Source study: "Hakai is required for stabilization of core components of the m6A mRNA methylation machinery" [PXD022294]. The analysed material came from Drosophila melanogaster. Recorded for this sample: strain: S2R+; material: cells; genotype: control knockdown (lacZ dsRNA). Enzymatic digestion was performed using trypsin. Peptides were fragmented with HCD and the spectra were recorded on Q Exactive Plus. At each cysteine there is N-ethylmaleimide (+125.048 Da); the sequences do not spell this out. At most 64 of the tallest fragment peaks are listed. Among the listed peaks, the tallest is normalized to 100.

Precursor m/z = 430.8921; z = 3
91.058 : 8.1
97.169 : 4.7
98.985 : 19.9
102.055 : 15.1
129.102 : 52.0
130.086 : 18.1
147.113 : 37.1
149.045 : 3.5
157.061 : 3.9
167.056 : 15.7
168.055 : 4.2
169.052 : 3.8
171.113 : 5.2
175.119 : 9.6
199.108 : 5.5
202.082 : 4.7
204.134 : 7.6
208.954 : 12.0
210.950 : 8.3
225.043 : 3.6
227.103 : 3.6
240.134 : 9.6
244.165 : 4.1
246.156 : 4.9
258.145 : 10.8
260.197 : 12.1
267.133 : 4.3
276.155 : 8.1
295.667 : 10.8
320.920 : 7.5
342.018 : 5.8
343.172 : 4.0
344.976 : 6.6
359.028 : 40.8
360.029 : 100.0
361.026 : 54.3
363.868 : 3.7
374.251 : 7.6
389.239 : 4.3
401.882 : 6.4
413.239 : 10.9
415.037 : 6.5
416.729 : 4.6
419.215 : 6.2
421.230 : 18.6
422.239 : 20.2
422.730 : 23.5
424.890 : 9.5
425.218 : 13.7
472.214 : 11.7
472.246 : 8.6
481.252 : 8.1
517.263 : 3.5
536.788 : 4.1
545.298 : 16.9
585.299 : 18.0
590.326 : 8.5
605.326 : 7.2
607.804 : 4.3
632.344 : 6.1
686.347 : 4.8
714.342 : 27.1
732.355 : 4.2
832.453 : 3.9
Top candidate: SNKELESEKAR (probable)
Molecular formula: C52H91N17O21; Calculated mass: 1289.6575 Da; Mass error: -2.4 ppm; Cleavages seen: 8 of 10; Observed mass: 1289.654 Da; Residues whose order the peaks leave open: L5-E6, S7-E8
Peak labels: 175.119 [y1] | 246.156 [y2] | 374.251 [y3] | 590.326 [y5] | 295.667 [y5++] | 832.453 [y7] | 416.729 [y7++] | 481.252 [y8++] | 545.298 [y9++] | 363.868 [y9+++] | 401.882 [y10+++] | 202.082 [b2] | 472.246 [y8-H2O++] | 536.788 [y9-NH3++] | 424.890 [precursor-H2O+++] | 425.218 [precursor-NH3+++] | 102.055 [Imm-E]
Probably co-isolated: AREDLEK (2+, m/z 430.73): 147.113 [y1] | 276.155 [y2] | 389.239 [y3] | 472.214 [b4] | 585.299 [b5] | 714.342 [b6]